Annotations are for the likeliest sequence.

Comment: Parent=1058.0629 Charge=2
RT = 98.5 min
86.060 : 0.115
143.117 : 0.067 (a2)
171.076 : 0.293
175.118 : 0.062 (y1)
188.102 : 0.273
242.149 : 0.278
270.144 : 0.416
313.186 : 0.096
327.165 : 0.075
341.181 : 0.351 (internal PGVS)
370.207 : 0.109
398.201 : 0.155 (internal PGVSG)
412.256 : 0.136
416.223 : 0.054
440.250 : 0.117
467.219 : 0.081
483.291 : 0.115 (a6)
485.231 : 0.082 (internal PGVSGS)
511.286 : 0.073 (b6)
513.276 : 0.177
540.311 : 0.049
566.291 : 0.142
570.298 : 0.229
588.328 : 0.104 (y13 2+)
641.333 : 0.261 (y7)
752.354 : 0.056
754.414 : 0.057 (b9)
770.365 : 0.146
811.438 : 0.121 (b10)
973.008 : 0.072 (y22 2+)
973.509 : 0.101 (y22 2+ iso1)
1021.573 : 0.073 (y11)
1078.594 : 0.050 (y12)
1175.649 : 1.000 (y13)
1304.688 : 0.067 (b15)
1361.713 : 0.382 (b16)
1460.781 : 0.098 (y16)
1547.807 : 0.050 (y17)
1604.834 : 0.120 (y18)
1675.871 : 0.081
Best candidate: GLPGVSGSVGEPGPLGISGPPGAR (99%)
Mods: none
Theoretical neutral mass: 2114.1120 Da
Precursor error: -0.4 ppm
Explained intensity: 54%
Cleavages seen: 13 of 23

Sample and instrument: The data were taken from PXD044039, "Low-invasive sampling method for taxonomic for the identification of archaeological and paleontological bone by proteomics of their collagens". The study tests a low-invasive bone sampling method using dermatological skin tape-discs, compared with bag, eraser, swab, buffer and destructive sampling, for collagen-based taxonomic identification of archaeological and paleontological bones. Bone micro-powder is digested and analysed by MALDI FTICR MS and LC-MS/MS. Tape-disc sampling of bone, urea extraction, 10 kDa filter eFASP tryptic digestion (or gelatinization and in-solution trypsin digestion for other sampling methods), C18 desalting; LC-MS/MS on Q Exactive Plus and MALDI FTICR MS. Sample conditions: material: bone. Proteins were cut into peptides with trypsin. Mass spectrometer used: Q Exactive Plus.